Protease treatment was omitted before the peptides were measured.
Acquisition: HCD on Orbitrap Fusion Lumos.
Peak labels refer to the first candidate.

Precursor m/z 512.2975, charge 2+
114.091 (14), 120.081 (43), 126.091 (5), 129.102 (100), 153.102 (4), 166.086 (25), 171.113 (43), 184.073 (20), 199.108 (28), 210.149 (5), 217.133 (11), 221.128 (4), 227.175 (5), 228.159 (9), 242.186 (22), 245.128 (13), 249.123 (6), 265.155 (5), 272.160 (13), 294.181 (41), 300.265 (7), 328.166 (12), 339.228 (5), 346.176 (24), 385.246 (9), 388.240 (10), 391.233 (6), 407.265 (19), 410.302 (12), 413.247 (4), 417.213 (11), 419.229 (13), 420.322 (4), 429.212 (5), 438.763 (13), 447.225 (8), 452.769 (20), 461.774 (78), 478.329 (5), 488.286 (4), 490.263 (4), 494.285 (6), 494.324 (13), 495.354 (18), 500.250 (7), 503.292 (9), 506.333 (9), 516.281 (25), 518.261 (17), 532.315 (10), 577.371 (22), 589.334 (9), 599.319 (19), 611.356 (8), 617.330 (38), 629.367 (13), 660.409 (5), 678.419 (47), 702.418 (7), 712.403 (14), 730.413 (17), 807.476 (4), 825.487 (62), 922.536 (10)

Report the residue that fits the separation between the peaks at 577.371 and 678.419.
That is a gap of 101.048, so it matches threonine (T) (residue mass 101.048).

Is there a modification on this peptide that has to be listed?
No modifications to list.

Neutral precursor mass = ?
1022.580 Da, the result of (m/z minus 1.00728) times 2.

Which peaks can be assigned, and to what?
y1 = 166.086, y2 = 294.181, y3 = 407.265, y4 = 506.333, y5 = 577.371, y6 = 678.419, y7 = 825.487, y7 2+ = 413.247, y8 = 922.536, y8 2+ = 461.774, b2 = 199.108, b3 = 346.176, b4 = 447.225, b5 = 518.261, b6 = 617.330, b7 = 730.413, y6-H2O = 660.409, y7-H2O = 807.476, y8-H2O 2+ = 452.769, b3-H2O = 328.166, b4-H2O = 429.212, b5-H2O = 500.250, b6-H2O = 599.319, b7-H2O = 712.403, a2 = 171.113, a4 = 419.229, a5 = 490.263, a6 = 589.334, a7 = 702.418, parent-H2O 2+ = 503.292, internal-PF-CO = 217.133, internal-FT-CO = 221.128, internal-LK = 242.186, internal-PF = 245.128, internal-FT = 249.123, internal-TAV = 272.160, internal-TAVL = 385.246, internal-PFTA = 417.213, internal-PFTAV = 516.281, internal-PFTAVL = 629.367, imm. F = 120.081

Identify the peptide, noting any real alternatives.
1. TPFTAVLKF, probability 99%

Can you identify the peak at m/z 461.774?
m/z 461.774 is due to y8 2+, that is, the last 8 residues (PFTAVLKF), charge 2+.